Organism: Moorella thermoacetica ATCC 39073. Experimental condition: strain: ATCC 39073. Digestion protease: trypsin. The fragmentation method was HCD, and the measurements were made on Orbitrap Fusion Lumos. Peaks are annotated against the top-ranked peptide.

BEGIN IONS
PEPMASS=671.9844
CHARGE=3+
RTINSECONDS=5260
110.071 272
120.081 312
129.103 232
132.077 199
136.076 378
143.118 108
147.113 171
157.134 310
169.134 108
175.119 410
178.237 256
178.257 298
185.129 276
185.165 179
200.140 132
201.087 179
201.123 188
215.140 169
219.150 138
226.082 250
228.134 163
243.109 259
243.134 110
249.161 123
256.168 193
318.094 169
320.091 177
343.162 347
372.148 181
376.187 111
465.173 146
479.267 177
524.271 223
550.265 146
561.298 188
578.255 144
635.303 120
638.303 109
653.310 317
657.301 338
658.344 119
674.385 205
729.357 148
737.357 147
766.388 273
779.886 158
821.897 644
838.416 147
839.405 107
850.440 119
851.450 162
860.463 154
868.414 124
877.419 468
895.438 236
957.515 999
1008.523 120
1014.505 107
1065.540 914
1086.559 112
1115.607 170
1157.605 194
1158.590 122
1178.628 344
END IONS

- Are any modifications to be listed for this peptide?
  The answer is no.

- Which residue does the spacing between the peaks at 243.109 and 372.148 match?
  They sit 129.039 apart, and that matches glutamate (E) (residue mass 129.043).

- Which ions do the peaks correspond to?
  * 110.071 = imm. H
* 120.081 = imm. F
* 175.119 = y1
* 226.082 = b2-NH3
* 243.109 = b2
* 372.148 = b3
* 465.173 = internal PDDH
* 524.271 = y4
* 578.255 = internal PDDHL
* 635.303 = y5-H2O
* 653.310 = y5
* 658.344 = y11²⁺
* 766.388 = y6
* 821.897 = y14²⁺
* 877.419 = y7-H2O
* 895.438 = y7
* 1008.523 = y8
* 1065.540 = y9
* 1178.628 = y10

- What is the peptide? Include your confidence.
  #1 NQEPDDHLGLELEFMAR 99%

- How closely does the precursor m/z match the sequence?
  Using the theoretical m/z of 671.9827, one obtains an error of +2.6 ppm.

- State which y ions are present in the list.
  y1, y4, y5, y6, y7, y8, y9, y10, y11 and y14.

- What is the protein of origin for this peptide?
  Cytoplasmic chaperone TorD (Moth_1379, Q2RIP7), residues 132 to 148 (other genes whose proteins hold it: 1).